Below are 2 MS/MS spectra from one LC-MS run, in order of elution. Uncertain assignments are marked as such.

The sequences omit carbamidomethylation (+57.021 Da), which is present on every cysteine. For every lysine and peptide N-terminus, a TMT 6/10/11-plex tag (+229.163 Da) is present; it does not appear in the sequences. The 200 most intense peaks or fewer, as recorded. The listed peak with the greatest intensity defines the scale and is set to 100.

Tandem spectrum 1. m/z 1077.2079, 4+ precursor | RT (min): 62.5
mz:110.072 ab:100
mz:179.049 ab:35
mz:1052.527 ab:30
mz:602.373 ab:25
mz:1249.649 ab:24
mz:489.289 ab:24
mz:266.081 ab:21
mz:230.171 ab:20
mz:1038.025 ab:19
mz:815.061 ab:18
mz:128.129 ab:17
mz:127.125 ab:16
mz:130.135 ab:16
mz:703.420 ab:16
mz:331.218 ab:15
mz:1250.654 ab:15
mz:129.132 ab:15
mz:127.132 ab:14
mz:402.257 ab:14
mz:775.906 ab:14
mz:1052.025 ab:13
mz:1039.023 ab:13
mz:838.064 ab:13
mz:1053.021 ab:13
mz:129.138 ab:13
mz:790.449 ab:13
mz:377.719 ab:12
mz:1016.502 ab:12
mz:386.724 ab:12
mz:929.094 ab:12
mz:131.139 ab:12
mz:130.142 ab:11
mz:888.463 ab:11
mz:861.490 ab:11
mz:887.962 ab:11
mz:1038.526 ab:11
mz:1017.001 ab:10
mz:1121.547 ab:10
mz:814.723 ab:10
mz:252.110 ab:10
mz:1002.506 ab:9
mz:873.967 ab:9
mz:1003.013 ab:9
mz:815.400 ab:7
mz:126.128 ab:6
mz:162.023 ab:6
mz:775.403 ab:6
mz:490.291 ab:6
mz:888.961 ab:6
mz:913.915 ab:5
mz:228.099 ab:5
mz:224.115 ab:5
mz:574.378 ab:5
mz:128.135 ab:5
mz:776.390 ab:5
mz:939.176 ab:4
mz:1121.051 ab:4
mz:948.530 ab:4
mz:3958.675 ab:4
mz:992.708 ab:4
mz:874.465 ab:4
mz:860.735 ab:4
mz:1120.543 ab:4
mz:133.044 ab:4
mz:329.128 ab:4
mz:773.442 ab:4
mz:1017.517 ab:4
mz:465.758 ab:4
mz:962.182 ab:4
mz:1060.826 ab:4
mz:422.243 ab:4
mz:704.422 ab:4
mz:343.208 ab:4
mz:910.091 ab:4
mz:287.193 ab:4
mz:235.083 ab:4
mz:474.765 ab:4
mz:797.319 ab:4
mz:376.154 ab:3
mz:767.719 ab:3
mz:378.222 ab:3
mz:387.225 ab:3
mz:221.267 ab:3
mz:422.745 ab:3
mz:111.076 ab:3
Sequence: TASLTSASSVDGSRPQPCAHSDS(+79.97)SEGM(+15.99)GQVNHTM(+15.99)EVSC
How sure: 25%
Other possibilities: TASLTSASSVDGSRPQPCAHSDSS(+79.97)EGM(+15.99)GQVNHTM(+15.99)EVSC (25%); TASLTSASSVDGSRPQPCAHS(+79.97)DSSEGM(+15.99)GQVNHTM(+15.99)EVSC (20%); TASLTSASSVDGSRPQPCAHSDSSEGM(+15.99)GQVNHT(+79.97)M(+15.99)EVSC (15%)
Peak identities (best match):
imm H 110.072
imm H isotope 111.076
tag reporter 126.128
tag reporter 127.125
tag reporter 127.132
tag reporter 128.129
tag reporter 128.135
tag reporter 129.132
tag reporter 129.138
tag reporter 130.135
tag reporter 130.142
tag reporter 131.139
imm C(cam) 133.044
y1+ 179.049
internal NH-CO 224.115
tag ion 230.171
internal NH 252.110
y2+ 266.081
internal PCA 329.128
b1+ 331.218
internal M(+15.99)EV 376.154
b2+ 402.257
b3+ 489.289
b3+ isotope 490.291
a4+ 574.378
b4+ 602.373
b5+ 703.420
b5+ isotope 704.422
b14++ 775.403
b6+ 790.449
b22+++ 814.723
b22+++ isotope 815.061
b22+++ 2nd isotope 815.400
b7+ 861.490
b16++ 887.962
b16++ isotope 888.463
b16++ 2nd isotope 888.961
b8+ 948.530
b18++ 1016.502
b18++ isotope 1017.001
b19++ 1052.025
b19++ isotope 1052.527
b19++ 2nd isotope 1053.021
b20++ 1120.543
b20++ isotope 1121.051
b20++ 2nd isotope 1121.547
b11+ 1249.649
b11+ isotope 1250.654

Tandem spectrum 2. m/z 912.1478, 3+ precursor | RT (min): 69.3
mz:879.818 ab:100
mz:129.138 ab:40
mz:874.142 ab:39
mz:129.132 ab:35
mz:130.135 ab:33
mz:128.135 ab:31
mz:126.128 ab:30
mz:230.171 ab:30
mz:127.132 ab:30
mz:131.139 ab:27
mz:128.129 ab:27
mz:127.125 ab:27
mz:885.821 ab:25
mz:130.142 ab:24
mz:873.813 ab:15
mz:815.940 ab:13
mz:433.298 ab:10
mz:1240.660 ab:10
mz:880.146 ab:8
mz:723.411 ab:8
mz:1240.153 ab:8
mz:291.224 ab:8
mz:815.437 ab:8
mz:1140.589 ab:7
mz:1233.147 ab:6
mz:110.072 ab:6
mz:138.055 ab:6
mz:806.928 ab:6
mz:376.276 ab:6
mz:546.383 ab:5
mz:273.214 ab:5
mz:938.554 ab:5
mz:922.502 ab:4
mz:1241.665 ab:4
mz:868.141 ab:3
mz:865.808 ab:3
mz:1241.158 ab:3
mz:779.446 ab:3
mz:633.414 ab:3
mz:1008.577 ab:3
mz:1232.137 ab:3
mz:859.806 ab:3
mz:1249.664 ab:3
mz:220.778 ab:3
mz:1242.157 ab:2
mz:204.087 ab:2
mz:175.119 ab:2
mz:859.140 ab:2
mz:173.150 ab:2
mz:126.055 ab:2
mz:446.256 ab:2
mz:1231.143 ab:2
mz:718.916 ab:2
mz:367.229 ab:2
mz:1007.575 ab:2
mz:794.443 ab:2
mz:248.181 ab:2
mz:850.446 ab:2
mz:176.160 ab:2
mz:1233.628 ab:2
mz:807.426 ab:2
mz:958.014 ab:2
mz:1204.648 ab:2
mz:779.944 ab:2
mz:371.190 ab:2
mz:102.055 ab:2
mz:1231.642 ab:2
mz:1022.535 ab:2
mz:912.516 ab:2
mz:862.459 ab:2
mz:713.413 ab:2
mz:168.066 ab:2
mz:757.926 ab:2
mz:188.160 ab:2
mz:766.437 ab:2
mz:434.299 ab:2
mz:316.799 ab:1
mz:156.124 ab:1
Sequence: HRAEAPPLQREDS(+79.97)GTFSLGK
How sure: 95%
Peak identities:
imm E 102.055
imm H 110.072
tag reporter 126.128
tag reporter 127.125
tag reporter 127.132
tag reporter 128.129
tag reporter 128.135
tag reporter 129.132
tag reporter 129.138
tag reporter 130.135
tag reporter 130.142
tag reporter 131.139
tag ion 230.171
b1+ 367.229
y1+ 376.276
y2+ 433.298
y2+ isotope 434.299
b6++ 446.256
y3+ 546.383
y4+ 633.414
b4+ 723.411
b11++ 757.926
b5+ 794.443
b12-NH3++ 806.928
b12-NH3++ isotope 807.426
b12++ 815.437
b12++ isotope 815.940
y7+ 938.554
y8-H3PO4+ 1007.575
y8-H3PO4+ isotope 1008.577

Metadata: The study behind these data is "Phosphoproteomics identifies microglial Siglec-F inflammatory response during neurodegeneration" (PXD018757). The sample was sourced from Mus musculus. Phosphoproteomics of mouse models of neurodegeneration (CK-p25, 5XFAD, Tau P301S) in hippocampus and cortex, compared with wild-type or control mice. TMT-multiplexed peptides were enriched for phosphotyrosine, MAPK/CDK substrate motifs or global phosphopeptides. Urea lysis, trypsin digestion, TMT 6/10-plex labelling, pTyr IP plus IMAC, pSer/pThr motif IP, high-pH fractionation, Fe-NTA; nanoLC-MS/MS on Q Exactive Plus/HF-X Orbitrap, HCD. Sample details: method: TMT labelled, phosphopeptide enrichment, LC-MS/MS. The protease here was trypsin. Spectra were acquired by HCD fragmentation.